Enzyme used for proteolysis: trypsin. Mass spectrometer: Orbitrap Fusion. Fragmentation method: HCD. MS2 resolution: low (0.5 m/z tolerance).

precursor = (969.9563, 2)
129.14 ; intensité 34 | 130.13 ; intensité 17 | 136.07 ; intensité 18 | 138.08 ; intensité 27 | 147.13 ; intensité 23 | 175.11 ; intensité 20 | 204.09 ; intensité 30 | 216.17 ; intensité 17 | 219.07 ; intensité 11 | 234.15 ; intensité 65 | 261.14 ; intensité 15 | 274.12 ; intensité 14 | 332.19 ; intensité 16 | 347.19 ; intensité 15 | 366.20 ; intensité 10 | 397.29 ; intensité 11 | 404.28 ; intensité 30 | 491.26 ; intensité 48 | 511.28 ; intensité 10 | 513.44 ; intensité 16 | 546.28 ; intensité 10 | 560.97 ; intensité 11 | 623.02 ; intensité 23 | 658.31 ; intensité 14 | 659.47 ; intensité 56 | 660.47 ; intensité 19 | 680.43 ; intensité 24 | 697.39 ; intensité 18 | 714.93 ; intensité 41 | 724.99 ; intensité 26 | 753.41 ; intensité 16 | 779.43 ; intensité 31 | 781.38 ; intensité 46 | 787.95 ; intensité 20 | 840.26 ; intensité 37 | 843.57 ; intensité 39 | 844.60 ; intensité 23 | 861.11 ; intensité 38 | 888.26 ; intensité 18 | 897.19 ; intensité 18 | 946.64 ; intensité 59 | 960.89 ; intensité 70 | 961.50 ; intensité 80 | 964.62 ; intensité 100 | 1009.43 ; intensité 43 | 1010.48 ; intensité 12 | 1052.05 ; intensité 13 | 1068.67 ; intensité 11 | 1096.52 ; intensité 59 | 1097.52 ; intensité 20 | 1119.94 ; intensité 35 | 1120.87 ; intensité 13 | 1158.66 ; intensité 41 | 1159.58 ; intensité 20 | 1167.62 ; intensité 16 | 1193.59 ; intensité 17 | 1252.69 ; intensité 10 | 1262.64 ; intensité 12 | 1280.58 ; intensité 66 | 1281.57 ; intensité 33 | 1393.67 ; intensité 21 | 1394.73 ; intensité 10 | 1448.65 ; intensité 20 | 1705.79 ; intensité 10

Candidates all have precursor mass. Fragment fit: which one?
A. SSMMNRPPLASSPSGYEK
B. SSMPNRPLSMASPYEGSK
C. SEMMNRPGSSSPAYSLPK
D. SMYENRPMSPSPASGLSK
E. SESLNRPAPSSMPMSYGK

Best fit: D
Match counts for b and y ions: 4 for A, 6 for B, 2 for C, 23 for D and 4 for E.

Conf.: confident, 99%
Fragment matches: 129.14 (y1-H2O+); 136.07 (imm Y); 147.13 (y1+); 216.17 (y2-H2O+); 219.07 (b2+); 234.15 (y2+); 347.19 (y3+); 404.28 (y4+); 491.26 (y5+); 511.28 (b4+); 659.47 (y7+); 660.47 (y7+ isotope); 714.93 (y14++); 724.99 (b13++); 753.41 (a6+); 779.43 (y15++); 781.38 (b6+); 843.57 (y9+); 844.60 (y9+ isotope); 861.11 (y16++); 897.19 (b17++); 960.89 (precursor-H2O++); 1009.43 (b8+); 1010.48 (b8+ isotope); 1096.52 (b9+); 1097.52 (b9+ isotope); 1158.66 (y12+); 1159.58 (y12+ isotope); 1193.59 (b10+); 1262.64 (b11-H2O+); 1280.58 (b11+); 1281.57 (b11+ isotope); 1448.65 (b13+); 1705.79 (b16+)